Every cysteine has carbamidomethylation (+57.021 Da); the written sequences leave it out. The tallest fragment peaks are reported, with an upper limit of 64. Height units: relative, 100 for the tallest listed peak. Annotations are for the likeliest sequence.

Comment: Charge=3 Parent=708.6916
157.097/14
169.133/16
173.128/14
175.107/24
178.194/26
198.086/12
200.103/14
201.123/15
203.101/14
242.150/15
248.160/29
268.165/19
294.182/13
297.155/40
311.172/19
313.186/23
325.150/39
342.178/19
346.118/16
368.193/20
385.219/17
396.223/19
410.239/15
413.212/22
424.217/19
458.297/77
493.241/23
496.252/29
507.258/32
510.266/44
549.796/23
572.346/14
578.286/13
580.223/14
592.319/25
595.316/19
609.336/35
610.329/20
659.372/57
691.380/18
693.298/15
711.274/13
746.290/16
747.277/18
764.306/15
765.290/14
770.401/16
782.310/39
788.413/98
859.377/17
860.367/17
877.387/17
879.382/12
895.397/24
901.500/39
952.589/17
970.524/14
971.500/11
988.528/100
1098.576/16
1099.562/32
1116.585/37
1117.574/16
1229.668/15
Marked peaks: y2 +TK = 248.160, y4 +PL = 458.297, y5 +N = 572.346, y6 +S = 659.372, y7 +E = 788.413, y8 +L = 901.500, y9 +S = 988.528, y10 +Q = 1116.585, y11 +I = 1229.668, b2 +TT = 203.101, b6 = 711.274, b7 +A = 782.310, b8 +L = 895.397, y7-H2O = 770.401, y9-H2O = 970.524, y9-NH3 = 971.500, y10-H2O = 1098.576, y10-NH3 = 1099.562, y10-H2O²⁺ = 549.796, b7-H2O = 764.306, b7-NH3 = 765.290, b8-H2O = 877.387, a2 = 175.107, internal SL-CO = 173.128, internal SL = 201.123, internal IQ = 242.150, internal CNA = 346.118
What it could be: {"TTSFCNALIQSLESNPLTK": "very strong, 99%"}
Molecular formula: C91H150N24O32S; Calculated monoisotopic mass: 2123.0569 Da; Intensity explained: 51%; Bonds covered: 12 of 18; Taxon: Homo sapiens; Neutral mass: 2123.053 Da

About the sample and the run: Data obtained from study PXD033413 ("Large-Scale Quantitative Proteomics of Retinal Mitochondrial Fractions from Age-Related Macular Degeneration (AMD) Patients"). Sample source (organism): Homo sapiens. Sample conditions: material: retinal pigment epithelium, organelle-enriched fraction; clinical group: early AMD (Minnesota Grading System stage 2). Protein digestion was performed with trypsin. Which instrument? Orbitrap Fusion Lumos.